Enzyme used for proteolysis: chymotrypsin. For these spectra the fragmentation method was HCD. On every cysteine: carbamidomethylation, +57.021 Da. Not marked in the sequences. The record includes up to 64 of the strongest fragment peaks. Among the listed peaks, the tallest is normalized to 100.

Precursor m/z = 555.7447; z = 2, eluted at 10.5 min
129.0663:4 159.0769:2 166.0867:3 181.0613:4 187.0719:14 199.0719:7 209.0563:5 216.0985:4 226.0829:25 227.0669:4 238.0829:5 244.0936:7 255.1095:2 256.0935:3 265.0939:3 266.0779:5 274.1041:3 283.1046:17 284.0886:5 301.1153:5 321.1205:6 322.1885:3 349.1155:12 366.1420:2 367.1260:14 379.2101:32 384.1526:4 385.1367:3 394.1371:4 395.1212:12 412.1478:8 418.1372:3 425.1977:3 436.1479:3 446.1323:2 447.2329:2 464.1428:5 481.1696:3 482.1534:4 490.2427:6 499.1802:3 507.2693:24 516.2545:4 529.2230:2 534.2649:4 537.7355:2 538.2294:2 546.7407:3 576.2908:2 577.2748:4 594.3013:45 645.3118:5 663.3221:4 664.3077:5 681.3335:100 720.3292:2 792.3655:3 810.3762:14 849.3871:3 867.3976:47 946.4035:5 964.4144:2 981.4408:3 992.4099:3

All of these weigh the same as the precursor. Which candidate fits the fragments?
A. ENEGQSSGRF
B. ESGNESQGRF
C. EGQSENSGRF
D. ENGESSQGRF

D, peptide ENGESSQGRF.

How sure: 99%
Explained peaks: {"159.0769": "int GE-CO", "166.0867": "y1", "187.0719": "int GE", "216.0985": "a2", "226.0829": "b2-H2O", "227.0669": "b2-NH3", "244.0936": "b2", "256.0935": "int GES-H2O", "274.1041": "int GES", "283.1046": "b3-H2O", "284.0886": "b3-NH3", "301.1153": "b3", "322.1885": "y2", "379.2101": "y3", "412.1478": "b4-H2O", "425.1977": "y8-H2O 2+", "490.2427": "y4-NH3", "499.1802": "b5-H2O", "507.2693": "y4", "546.7407": "p-H2O 2+", "576.2908": "y5-H2O", "577.2748": "y5-NH3", "594.3013": "y5", "663.3221": "y6-H2O", "664.3077": "y6-NH3", "681.3335": "y6", "792.3655": "y7-H2O", "810.3762": "y7", "849.3871": "y8-H2O", "867.3976": "y8", "964.4144": "y9-NH3", "981.4408": "y9"}